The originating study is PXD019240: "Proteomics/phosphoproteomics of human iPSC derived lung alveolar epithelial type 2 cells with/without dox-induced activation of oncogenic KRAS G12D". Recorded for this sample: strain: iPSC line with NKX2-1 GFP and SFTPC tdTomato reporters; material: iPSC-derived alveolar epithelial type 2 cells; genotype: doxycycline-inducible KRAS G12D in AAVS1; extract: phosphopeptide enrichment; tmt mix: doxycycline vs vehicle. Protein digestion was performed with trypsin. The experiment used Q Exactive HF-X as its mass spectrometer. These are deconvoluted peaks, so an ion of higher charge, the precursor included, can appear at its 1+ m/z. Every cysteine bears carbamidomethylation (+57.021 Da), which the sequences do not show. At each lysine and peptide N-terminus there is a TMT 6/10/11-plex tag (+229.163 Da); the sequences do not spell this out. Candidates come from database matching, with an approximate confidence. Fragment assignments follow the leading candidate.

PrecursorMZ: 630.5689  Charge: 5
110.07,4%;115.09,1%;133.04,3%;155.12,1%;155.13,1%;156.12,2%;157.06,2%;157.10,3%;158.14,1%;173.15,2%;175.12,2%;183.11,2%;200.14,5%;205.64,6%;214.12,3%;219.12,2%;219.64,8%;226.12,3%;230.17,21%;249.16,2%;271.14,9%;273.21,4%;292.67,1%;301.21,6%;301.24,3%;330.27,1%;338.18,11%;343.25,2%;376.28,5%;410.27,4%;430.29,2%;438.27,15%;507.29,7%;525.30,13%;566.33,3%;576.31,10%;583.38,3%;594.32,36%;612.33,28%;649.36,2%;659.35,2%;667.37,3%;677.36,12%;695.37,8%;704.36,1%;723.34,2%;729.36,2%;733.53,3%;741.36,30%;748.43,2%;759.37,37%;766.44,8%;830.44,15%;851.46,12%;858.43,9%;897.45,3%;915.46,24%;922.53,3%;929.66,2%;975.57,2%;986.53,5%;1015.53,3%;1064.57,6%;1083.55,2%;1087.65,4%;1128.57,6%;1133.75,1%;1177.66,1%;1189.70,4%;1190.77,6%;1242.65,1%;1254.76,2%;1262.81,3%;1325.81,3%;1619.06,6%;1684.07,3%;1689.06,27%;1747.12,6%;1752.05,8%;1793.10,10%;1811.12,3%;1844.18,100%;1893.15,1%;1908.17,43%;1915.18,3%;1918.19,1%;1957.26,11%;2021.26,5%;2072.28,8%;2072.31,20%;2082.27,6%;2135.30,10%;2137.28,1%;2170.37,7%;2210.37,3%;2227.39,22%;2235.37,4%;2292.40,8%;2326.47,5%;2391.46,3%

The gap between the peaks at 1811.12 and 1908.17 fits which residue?
A difference of 97.05 is observed; it matches proline (P), residue mass 97.05.

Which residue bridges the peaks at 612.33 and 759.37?
The gap comes to 147.04. The residue that fits is methionine (M) with oxidation, residue mass 147.04.

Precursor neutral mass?
It comes to 3147.808 Da, via (m/z − 1.00728) × 5.

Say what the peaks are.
{"376.28": "y1 +K", "733.53": "y2 +K", "1254.76": "y7", "1325.81": "y8 +A", "1811.12": "y10 +QK", "1908.17": "y11 +P", "2021.26": "y12 +L", "2135.30": "y13 +N", "301.21": "b1 +A", "438.27": "b2 +H", "219.64": "b2++", "525.30": "b3 +S", "612.33": "b4 +S", "759.37": "b5 +M(ox)", "858.43": "b6 +V", "915.46": "b7 +G", "1128.57": "b9 +VN", "929.66": "y4-CH4SO", "1133.75": "y6-CH4SO", "1190.77": "y7-CH4SO", "1619.06": "y9-CH4SO", "1747.12": "y10-CH4SO", "1844.18": "y11-CH4SO", "1957.26": "y12-CH4SO", "2170.37": "y14-CH4SO", "2227.39": "y15-CH4SO", "2326.47": "y16-CH4SO", "507.29": "b3-H2O", "594.32": "b4-H2O", "695.37": "b5-CH4SO", "741.36": "b5-H2O", "851.46": "b7-CH4SO", "897.45": "b7-H2O", "1064.57": "b9-CH4SO", "1177.66": "b10-CH4SO", "273.21": "a1", "410.27": "a2", "830.44": "a6", "271.14": "int GVN", "583.38": "int PQK", "110.07": "imm. H", "230.17": "whole tag"}

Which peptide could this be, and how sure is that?
AHSSM(ox)VGVNLPQKAGGFLM(ox)KK (99%)

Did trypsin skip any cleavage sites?
Missed cleavage count: 2; located after K13 and K20.

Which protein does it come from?
Phosphoglycerate kinase 1 (PGK1, P00558), residues 172 to 192.

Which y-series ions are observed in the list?
y1, y2, y7, y8, y10, y11, y12 and y13.

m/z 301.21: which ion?
The m/z 301.21 peak is b1, meaning the first residue (A), charge 1+.